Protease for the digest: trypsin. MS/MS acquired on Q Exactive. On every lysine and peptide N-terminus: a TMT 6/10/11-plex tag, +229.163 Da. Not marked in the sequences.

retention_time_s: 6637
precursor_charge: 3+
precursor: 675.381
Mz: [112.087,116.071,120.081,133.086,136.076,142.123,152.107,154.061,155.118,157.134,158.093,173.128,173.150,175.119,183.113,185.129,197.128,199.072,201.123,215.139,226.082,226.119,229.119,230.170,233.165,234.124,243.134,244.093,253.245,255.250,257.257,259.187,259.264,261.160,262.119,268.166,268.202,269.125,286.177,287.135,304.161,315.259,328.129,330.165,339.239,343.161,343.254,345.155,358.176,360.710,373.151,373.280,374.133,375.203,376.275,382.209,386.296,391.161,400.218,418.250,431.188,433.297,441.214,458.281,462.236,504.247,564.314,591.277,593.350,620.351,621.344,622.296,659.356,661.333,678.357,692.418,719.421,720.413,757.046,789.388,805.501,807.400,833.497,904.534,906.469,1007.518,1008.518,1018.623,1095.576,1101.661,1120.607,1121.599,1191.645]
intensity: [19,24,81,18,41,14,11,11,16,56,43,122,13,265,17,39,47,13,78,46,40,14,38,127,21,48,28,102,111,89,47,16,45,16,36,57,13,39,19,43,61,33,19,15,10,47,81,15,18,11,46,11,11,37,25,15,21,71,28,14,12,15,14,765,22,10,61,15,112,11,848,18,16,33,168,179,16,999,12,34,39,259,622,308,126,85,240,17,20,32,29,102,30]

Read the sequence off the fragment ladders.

The precursor appears at m/z 675.381 with charge 3+; its neutral mass is 2023.121 Da.

y series (read from the C-terminus; start 19.018, water plus a proton):
y1 175.119: +156.101 = R
y2 304.161: +129.042 = E
y4 564.314: +260.153 = maybe F + L/I; order not shown
y5 678.357: +114.043 = N
y6 807.400: +129.043 = E
y7 906.469: +99.069 = V
y8 1007.518: +101.049 = T
y9 1120.607: +113.089 = L/I
y10 1191.645: +71.038 = A
What is left from the last y ion to MH+: 832.48 = a gap, left open

b series | from N-terminus | start H+ (1.007):
b1 343.254: +342.247 = L/I with the terminal +229.16
b2 458.281: +115.027 = D
b3 621.344: +163.063 = Y
b4 720.413: +99.069 = V
b5 833.497: +113.084 = L/I
b6 904.534: +71.037 = A

Sequence with mass gaps: LDYVLALTVEN[260.153 Da]ER. Mass does not tell L from I, so L stands for either.

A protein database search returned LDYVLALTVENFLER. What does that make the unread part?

260.153 = FL (calculated 260.152)
The whole peptide comes to 2023.119 Da, against 2023.121 measured.

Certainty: high, 99%
Labelled peaks:
b4	720.413
b3	621.344
b2	458.281
b5	833.497
b6	904.534
y1	175.119
y6	807.400
a4	692.418
y5	678.357
whole tag	230.170
y7	906.469
internal TV-CO	173.128
a3	593.350
internal EN	244.093
y8	1007.518
b1	343.254
Imm-F	120.081
internal TV	201.123
internal ENF	391.161
y2	304.161
y4	564.314
internal ALT-H2O	268.166
internal LA-CO	157.134
internal NF-CO	234.124
internal LT-H2O	197.128
internal VEN	343.161
internal ENF-H2O	373.151
internal LT	215.139
y2-NH3	287.135
y1-NH3	158.093
Imm-Y	136.076
internal EN-H2O	226.082
a5	805.501
internal LA	185.129
internal VE	229.119
internal NFL	375.203
internal NF	262.119
y6-H2O	789.388
a1	315.259
y5-NH3	661.333
y10	1191.645
y9	1120.607
y3-NH3	400.218
internal LE	243.134
internal FL-CO	233.165
Imm-R-NH3	112.087
internal ALT	286.177
internal TV-H2O	183.113
internal FL	261.160
internal TVE	330.165
internal ENFL	504.247